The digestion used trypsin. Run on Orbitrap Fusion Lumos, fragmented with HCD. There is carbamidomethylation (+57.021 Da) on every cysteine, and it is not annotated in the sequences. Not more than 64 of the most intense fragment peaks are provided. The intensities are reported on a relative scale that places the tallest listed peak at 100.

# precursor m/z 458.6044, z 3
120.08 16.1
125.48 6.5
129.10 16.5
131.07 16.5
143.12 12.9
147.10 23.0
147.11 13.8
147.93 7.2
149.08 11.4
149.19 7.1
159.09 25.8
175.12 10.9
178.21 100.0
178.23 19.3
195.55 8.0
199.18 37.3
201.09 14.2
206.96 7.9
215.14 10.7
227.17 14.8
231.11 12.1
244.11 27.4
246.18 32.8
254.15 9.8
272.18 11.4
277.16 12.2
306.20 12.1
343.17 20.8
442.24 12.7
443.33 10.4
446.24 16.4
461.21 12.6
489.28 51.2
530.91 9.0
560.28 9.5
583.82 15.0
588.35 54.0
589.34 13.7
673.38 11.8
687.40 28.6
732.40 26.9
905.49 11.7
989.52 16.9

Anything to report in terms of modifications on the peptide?
Yes. Present: a diglycine remnant of ubiquitin on K3.

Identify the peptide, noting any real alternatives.
ILK(gg)SMVVGWVK 99%

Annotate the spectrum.
129.10 y(1)-18; 147.11 y(1); 159.09 imm(W); 199.18 a(2); 227.17 b(2); 246.18 y(2); 343.17 int(VGW); 442.24 int(VVGW); 461.21 int(K(gg)SM); 489.28 y(4); 560.28 int(K(gg)SMV); 588.35 y(5); 687.40 precursor(2+); 905.49 y(8)

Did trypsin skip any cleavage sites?
Missed sites: 0.

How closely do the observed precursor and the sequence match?
The calculated m/z comes out at 458.6040, for an error of +0.9 ppm.

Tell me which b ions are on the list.
b2.